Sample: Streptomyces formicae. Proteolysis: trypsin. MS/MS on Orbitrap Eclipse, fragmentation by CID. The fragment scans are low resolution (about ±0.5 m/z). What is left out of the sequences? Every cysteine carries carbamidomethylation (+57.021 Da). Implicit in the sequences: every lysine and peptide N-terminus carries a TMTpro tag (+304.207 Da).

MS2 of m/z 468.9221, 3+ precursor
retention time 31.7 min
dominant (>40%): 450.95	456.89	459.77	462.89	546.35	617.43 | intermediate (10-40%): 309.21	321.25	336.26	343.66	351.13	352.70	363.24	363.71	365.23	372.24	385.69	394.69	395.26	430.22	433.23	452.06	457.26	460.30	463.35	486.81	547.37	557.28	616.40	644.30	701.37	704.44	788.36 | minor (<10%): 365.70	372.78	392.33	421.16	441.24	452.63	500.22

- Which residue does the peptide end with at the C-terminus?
  Arginine, written R.

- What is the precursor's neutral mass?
  1403.744 Da, the result of (m/z minus 1.00728) times 3.

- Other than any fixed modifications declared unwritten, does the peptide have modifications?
  No, there is none to report.

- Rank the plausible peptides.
  AGIASGSGSHTR
Conf.: 99%

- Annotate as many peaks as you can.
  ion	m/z
y4	500.22
y5	557.28
y6	644.30
y7	701.37
y7²⁺	351.13
y8	788.36
y8²⁺	394.69
y9²⁺	430.22
y10²⁺	486.81
b2	433.23
b3	546.35
b4	617.43
b5	704.44
b6-H2O²⁺	372.24
p-H2O³⁺	462.89
b3 iso1	547.37

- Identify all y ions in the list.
  y4, y5, y6, y7, y8, y9 and y10.

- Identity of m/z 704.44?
  The peak at m/z 704.44 belongs to b5, i.e. the first 5 residues (AGIAS), charge 1+.

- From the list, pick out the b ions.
  b2, b3, b4 and b5.